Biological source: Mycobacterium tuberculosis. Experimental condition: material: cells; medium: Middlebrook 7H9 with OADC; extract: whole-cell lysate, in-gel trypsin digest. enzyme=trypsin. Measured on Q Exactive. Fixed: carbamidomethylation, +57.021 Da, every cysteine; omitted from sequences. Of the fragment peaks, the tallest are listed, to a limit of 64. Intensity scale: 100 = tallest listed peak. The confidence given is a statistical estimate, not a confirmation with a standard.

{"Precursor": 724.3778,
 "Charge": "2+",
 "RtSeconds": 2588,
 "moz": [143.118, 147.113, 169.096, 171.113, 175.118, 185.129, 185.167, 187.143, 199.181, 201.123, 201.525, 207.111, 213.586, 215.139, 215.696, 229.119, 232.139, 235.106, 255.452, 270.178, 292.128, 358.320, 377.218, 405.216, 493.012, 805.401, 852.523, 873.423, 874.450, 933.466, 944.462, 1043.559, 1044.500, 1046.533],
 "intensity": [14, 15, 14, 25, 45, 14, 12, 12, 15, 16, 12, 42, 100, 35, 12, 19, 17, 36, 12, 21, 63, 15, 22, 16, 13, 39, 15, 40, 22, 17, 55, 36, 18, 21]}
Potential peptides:
* SFGIVAGYGGHGIGR	confident, 99%
Modifications: none
Chemical formula: C65H98N20O18
Theoretical neutral mass: 1446.7368 Da
Error: +2.9 ppm
From protein: Methionine aminopeptidase 1 (map-1, P9WK21)
Residues: 176-190
Protein's organism: Mycobacterium tuberculosis
Residues the ladder does not order: S1-F2, G7-I13
Marked peaks:
y1 175.118
a2 207.111
y2 232.139
b2 235.106
internal GIV 270.178
b3 292.128
a4 377.218
b4 405.216
y9 873.423
y10 944.462